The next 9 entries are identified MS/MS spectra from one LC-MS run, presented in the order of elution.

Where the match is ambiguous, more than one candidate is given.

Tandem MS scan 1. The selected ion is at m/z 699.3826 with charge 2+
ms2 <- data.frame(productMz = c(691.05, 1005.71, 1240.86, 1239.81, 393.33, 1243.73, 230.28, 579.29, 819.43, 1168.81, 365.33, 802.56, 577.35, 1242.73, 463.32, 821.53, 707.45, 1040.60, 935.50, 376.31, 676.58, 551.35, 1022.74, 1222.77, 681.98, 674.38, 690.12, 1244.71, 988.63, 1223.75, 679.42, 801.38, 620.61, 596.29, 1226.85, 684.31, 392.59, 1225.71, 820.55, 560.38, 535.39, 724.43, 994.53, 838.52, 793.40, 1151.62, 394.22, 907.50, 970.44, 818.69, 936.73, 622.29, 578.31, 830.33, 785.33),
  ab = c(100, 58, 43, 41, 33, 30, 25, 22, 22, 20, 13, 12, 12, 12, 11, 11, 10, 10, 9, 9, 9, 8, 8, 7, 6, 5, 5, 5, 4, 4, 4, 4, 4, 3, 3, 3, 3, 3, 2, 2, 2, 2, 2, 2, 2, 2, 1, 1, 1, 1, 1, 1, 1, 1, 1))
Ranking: {"(+229.16)-YWQNNSK(+229.16)": 0.99}
Elemental formula: C58[13C]8H98N14[15N]2O17
Monoisotopic mass: 1396.7505 Da
Taxon: Paratrimastix pyriformis
Ion assignments:
376.31 → y1 +K(+229.16)
463.32 → y2 +S
577.35 → y3 +N
819.43 → y5 +QN
1005.71 → y6 +W
393.33 → b1 +(+229.16)-Y
579.29 → b2 +W
707.45 → b3 +Q
821.53 → b4 +N
935.50 → b5 +N
1022.74 → b6 +S
560.38 → y3-NH3
674.38 → y4-NH3
801.38 → y5-H2O
802.56 → y5-NH3
988.63 → y6-NH3
365.33 → a1
551.35 → a2
679.42 → a3
394.22 → b1 isotope
578.31 → y3 isotope
820.55 → y5 isotope

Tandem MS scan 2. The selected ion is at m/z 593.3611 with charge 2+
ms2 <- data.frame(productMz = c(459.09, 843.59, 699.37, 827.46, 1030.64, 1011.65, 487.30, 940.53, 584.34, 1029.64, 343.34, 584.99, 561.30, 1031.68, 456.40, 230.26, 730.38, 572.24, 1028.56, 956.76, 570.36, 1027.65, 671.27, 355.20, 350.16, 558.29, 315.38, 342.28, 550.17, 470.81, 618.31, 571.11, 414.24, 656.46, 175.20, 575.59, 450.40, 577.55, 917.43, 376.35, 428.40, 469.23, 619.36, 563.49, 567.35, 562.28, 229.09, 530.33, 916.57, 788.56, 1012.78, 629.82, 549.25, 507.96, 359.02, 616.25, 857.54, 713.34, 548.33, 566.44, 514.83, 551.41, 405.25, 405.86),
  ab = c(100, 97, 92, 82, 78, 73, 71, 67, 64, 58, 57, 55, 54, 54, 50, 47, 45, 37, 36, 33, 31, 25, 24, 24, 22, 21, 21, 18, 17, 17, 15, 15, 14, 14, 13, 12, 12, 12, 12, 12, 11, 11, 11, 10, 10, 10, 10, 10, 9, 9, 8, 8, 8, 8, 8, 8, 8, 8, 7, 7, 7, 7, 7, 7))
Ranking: {"(+229.16)-LINEQLAR": 0.99}
Elemental formula: C49[13C]4H93N14[15N]O15
Monoisotopic mass: 1184.7080 Da
Taxon: Paratrimastix pyriformis
Ion assignments:
175.20 → y1 +R
487.30 → y4 +QLA
616.25 → y5 +E
730.38 → y6 +N
843.59 → y7 +I
343.34 → b1 +(+229.16)-L
456.40 → b2 +I
570.36 → b3 +N
699.37 → b4 +E
827.46 → b5 +Q
940.53 → b6 +L
1011.65 → b7 +A
229.09 → y2-NH3
342.28 → y3-NH3
713.34 → y6-NH3
315.38 → a1
428.40 → a2
584.34 → precursor-H2O²⁺
1012.78 → b7 isotope

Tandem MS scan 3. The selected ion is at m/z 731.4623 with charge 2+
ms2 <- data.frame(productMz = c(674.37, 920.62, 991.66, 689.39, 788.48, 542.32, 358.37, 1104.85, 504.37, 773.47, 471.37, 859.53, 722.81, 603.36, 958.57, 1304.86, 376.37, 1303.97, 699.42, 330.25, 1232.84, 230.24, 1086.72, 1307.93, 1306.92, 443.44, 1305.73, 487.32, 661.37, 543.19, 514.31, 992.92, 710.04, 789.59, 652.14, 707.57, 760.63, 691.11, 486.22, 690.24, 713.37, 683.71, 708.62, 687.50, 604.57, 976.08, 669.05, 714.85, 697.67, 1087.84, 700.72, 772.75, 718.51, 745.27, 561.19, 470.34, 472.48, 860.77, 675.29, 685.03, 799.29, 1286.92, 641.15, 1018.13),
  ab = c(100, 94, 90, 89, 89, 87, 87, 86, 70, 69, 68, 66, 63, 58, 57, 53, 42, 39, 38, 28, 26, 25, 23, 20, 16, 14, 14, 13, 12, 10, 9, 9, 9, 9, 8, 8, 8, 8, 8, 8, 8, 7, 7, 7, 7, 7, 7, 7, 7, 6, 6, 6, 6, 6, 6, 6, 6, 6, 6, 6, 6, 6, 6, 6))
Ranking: {"(+229.16)-QLAFVAVQK(+229.16)": 0.99}
Elemental formula: C63[13C]8H118N14[15N]2O16
Monoisotopic mass: 1460.9121 Da
Taxon: Paratrimastix pyriformis
Ion assignments:
376.37 → y1 +K(+229.16)
504.37 → y2 +Q
603.36 → y3 +V
674.37 → y4 +A
773.47 → y5 +V
920.62 → y6 +F
991.66 → y7 +A
1104.85 → y8 +L
471.37 → b2 +(+229.16)-QL
542.32 → b3 +A
689.39 → b4 +F
788.48 → b5 +V
859.53 → b6 +A
958.57 → b7 +V
1086.72 → b8 +Q
487.32 → y2-NH3
330.25 → a1
443.44 → a2
514.31 → a3
661.37 → a4
358.37 → b1 or y1-H2O
722.81 → precursor-H2O²⁺
472.48 → b2 isotope
543.19 → b3 isotope
675.29 → y4 isotope
690.24 → b4 isotope
789.59 → b5 isotope
1087.84 → b8 isotope

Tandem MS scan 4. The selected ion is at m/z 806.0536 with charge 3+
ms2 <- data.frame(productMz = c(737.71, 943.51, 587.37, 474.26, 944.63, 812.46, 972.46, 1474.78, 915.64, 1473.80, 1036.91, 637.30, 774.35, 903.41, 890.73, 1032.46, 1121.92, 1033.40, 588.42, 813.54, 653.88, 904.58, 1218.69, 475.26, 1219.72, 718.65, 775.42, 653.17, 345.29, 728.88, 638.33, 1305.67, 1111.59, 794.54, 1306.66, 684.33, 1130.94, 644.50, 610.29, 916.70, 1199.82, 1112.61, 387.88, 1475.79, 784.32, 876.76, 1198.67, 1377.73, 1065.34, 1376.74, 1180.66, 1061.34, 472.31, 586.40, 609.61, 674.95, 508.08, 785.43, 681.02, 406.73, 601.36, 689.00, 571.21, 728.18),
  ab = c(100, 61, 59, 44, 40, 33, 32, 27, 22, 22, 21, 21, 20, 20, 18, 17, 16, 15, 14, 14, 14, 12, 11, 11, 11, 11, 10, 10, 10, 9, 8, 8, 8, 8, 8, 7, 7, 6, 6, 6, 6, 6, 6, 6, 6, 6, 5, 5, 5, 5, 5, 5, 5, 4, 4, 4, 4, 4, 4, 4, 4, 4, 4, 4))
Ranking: {"(+229.16)-EDIPQMPASWEEHYEGLR": 0.99}
Elemental formula: C104[13C]4H159N26[15N]O34S
Monoisotopic mass: 2415.1368 Da
Taxon: Paratrimastix pyriformis
Ion assignments:
345.29 → y3 +GLR
637.30 → y5 +YE
774.35 → y6 +H
387.88 → y6²⁺
903.41 → y7 +E
1032.46 → y8 +E
1218.69 → y9 +W
1305.67 → y10 +S
653.17 → y10²⁺
1376.74 → y11 +A
689.00 → y11²⁺
1473.80 → y12 +P
737.71 → y12²⁺
915.64 → y15²⁺ +PQM
587.37 → b3 +(+229.16)-EDI
812.46 → b5 +PQ
943.51 → b6 +M
1111.59 → b8 +PA
1198.67 → b9 +S
890.73 → b13²⁺
1036.91 → b15²⁺ +YE
1121.92 → b17²⁺ +GL
644.50 → y10-H2O²⁺
1180.66 → b9-H2O
474.26 → y4 or b2
794.54 → b5-H2O or y13-NH3²⁺
588.42 → b3 isotope
638.33 → y5 isotope
775.42 → y6 isotope
813.54 → b5 isotope
904.58 → y7 isotope
944.63 → b6 isotope
1219.72 → y9 isotope
1306.66 → y10 isotope
1377.73 → y11 isotope

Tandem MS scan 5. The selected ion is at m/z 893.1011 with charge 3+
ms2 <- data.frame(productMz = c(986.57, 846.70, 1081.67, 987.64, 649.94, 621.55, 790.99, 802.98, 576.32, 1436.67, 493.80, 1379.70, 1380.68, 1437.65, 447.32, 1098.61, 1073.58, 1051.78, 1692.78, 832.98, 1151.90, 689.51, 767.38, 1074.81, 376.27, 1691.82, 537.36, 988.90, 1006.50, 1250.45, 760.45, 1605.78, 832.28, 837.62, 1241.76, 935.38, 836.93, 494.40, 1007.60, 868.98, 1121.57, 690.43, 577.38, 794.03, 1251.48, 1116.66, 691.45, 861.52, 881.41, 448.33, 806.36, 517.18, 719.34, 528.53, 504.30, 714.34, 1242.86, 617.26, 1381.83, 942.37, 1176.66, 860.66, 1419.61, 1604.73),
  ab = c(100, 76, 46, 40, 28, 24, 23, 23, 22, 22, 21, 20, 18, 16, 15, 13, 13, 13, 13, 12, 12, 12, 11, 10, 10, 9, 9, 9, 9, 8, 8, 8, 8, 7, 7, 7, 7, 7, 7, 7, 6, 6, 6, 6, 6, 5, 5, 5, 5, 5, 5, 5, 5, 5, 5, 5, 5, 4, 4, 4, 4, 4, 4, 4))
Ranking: {"(+229.16)-AFGDADEADEEGPASPEALEAK(+229.16)": 0.99}
Elemental formula: C109[13C]8H179N25[15N]2O44
Monoisotopic mass: 2676.2808 Da
Taxon: Paratrimastix pyriformis
Ion assignments:
376.27 → y1 +K(+229.16)
447.32 → y2 +A
576.32 → y3 +E
689.51 → y4 +L
760.45 → y5 +A
986.57 → y7 +PE
493.80 → y7²⁺
1073.58 → y8 +S
537.36 → y8²⁺
1241.76 → y10 +PA
621.55 → y10²⁺
649.94 → y11²⁺ +G
714.34 → y12²⁺ +E
806.36 → b6
935.38 → b7 +E
1006.50 → b8 +A
1121.57 → b9 +D
1250.45 → b10 +E
1379.70 → b11 +E
1436.67 → b12 +G
767.38 → b13²⁺ +P
1604.73 → b14 +A
802.98 → b14²⁺
1691.82 → b15 +S
846.70 → b15²⁺
1051.78 → b19²⁺
1151.90 → b21²⁺ +EA
794.03 → b14-H2O²⁺
577.38 → y3 isotope
987.64 → y7 isotope
1007.60 → b8 isotope
1242.86 → y10 isotope
1251.48 → b10 isotope
1380.68 → b11 isotope
1437.65 → b12 isotope

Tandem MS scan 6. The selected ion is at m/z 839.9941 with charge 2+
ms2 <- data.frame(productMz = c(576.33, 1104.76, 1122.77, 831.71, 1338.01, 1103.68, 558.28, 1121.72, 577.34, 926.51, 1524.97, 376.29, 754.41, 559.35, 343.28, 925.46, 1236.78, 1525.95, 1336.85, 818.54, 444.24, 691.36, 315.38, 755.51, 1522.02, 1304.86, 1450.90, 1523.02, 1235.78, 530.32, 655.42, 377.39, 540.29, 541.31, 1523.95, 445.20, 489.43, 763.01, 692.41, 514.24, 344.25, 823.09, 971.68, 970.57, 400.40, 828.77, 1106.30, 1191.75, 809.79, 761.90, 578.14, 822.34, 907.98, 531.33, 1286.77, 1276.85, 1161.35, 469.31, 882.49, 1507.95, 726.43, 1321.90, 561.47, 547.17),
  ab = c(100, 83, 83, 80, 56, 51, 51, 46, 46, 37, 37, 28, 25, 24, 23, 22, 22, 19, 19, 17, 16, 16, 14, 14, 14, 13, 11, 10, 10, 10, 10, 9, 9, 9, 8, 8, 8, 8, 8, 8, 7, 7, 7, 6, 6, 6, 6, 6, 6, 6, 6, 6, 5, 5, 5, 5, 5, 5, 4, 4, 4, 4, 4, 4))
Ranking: {"(+229.16)-ITNPVSFDSLK(+229.16)": 0.99}
Elemental formula: C71[13C]8H129N15[15N]2O22
Monoisotopic mass: 1677.9707 Da
Taxon: Paratrimastix pyriformis
Ion assignments:
376.29 → y1 +K(+229.16)
489.43 → y2 +L
576.33 → y3 +S
691.36 → y4 +D
925.46 → y6 +SF
1121.72 → y8 +PV
561.47 → y8²⁺
1235.78 → y9 +N
1336.85 → y10 +T
343.28 → b1 +(+229.16)-I
444.24 → b2 +T
558.28 → b3 +N
655.42 → b4 +P
754.41 → b5 +V
1103.68 → b8 +SFD
540.29 → b3-H2O
970.57 → b7-H2O
1286.77 → b10-NH3
530.32 → a3
726.43 → a5
377.39 → y1 isotope
577.34 → y3 isotope
692.41 → y4 isotope
755.51 → b5 isotope

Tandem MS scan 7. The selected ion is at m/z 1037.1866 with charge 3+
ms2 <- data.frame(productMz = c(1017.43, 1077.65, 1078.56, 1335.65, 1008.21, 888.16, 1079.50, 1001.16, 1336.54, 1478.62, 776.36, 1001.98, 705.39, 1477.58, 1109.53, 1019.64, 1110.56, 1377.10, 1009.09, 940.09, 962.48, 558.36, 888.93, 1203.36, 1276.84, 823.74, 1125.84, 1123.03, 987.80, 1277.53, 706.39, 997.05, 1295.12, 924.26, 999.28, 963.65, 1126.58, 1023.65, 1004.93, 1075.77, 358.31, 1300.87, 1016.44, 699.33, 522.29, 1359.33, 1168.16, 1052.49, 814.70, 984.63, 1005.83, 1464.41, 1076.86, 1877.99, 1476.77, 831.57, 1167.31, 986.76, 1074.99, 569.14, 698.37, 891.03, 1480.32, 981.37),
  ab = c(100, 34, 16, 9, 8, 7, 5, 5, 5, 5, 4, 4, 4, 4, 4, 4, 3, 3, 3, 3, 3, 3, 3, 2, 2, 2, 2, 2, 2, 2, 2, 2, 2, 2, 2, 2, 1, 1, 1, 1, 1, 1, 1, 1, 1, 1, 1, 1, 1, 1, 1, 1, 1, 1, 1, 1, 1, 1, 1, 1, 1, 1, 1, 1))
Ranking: {"(+229.16)-QSLFAWDPNK(+229.16)EPEGWGTGEEAFR": 0.99}
Elemental formula: C136[13C]8H207N33[15N]2O42
Monoisotopic mass: 3108.5347 Da
Taxon: Paratrimastix pyriformis
Ion assignments:
1109.53 → y10
1335.65 → y12 +PE
1017.43 → y16²⁺
1203.36 → y19²⁺ +AWD
1276.84 → y20²⁺ +F
1377.10 → y22²⁺ +SL
558.36 → b3 +(+229.16)-QSL
705.39 → b4 +F
776.36 → b5 +A
962.48 → b6 +W
1077.65 → b7 +D
888.16 → b11²⁺
1001.16 → b13²⁺ +PE
1008.21 → y16-H2O²⁺
706.39 → b4 isotope
963.65 → b6 isotope
1078.56 → b7 isotope
1336.54 → y12 isotope

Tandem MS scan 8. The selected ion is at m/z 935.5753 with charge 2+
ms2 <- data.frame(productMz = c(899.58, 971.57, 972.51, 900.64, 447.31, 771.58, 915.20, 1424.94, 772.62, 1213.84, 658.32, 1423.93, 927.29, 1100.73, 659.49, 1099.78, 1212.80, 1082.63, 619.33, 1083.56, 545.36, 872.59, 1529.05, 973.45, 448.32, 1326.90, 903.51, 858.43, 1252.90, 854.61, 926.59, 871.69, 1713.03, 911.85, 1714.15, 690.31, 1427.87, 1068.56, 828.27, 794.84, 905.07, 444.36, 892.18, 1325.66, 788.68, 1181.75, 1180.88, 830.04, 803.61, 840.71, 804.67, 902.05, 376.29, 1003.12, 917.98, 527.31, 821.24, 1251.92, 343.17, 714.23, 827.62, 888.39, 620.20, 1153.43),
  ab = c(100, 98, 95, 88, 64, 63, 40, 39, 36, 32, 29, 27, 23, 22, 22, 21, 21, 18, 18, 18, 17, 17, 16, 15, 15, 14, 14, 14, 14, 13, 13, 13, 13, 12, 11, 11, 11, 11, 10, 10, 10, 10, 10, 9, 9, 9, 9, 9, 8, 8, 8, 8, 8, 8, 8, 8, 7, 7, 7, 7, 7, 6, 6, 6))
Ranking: {"(+229.16)-LTTLLQPALAGDAK(+229.16)": 0.99}
Elemental formula: C79[13C]8H150N18[15N]2O24
Monoisotopic mass: 1869.1341 Da
Taxon: Paratrimastix pyriformis
Ion assignments:
376.29 → y1 +K(+229.16)
447.31 → y2 +A
619.33 → y4 +GD
690.31 → y5 +A
803.61 → y6 +L
971.57 → y8 +PA
1099.78 → y9 +Q
1212.80 → y10 +L
1325.66 → y11 +L
714.23 → y12²⁺ +T
343.17 → b1 +(+229.16)-L
444.36 → b2 +T
545.36 → b3 +T
658.32 → b4 +L
771.58 → b5 +L
899.58 → b6 +Q
1180.88 → b9 +PAL
1251.92 → b10 +A
1423.93 → b12 +GD
1082.63 → y9-NH3
527.31 → b3-H2O
926.59 → precursor-H2O²⁺
448.32 → y2 isotope
620.20 → y4 isotope
772.62 → b5 isotope

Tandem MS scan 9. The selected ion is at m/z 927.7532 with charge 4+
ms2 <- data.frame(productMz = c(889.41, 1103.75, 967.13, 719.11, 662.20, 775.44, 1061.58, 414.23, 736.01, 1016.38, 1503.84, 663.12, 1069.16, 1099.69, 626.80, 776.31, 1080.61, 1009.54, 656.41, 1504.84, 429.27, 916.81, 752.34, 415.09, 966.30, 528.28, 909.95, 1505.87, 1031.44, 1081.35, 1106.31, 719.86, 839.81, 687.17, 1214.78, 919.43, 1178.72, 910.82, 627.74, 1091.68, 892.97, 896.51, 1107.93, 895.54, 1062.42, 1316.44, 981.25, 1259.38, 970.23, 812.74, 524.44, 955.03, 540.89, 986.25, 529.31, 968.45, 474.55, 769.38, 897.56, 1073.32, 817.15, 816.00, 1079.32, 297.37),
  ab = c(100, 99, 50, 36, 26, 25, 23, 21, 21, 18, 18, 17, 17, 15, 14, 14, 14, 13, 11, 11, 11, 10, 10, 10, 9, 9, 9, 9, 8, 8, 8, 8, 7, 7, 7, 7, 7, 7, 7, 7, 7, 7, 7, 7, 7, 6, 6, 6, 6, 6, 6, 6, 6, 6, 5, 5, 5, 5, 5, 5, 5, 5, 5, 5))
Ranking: {"(+229.16)-FM(+15.99)PFQINEALLQVAK(+229.16)PDVIFMNC(+57.02)LPAAR": 0.90}
Elemental formula: C164[13C]8H273N39[15N]2O43S3
Monoisotopic mass: 3706.9807 Da
Taxon: Paratrimastix pyriformis
Ion assignments:
414.23 → y4
687.17 → y6 +C(+57.02)L
1079.32 → y9 +FMN
1503.84 → y13
966.30 → y15²⁺ +AK(+229.16)
1016.38 → y16²⁺ +V
524.44 → b2 +(+229.16)-FM(+15.99)
896.51 → b5 +PFQ
1009.54 → b6 +I
626.80 → b8²⁺ +NE
719.11 → b10²⁺ +AL
775.44 → b11²⁺ +L
889.41 → b13²⁺ +QV
1061.58 → y9-H2O
752.34 → y13²⁺ or y18-H2O³⁺
1062.42 → y9-H2O isotope
1504.84 → y13 isotope

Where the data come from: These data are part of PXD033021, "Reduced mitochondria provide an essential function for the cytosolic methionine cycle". The biological source of the sample is Paratrimastix pyriformis. Experimental condition: material: cells; tmt channels: differential centrifugation subcellular fractions (LOPIT). Digested with trypsin. How were the spectra acquired? On Orbitrap Fusion, using CID. MS2 resolution: low (0.5 m/z tolerance).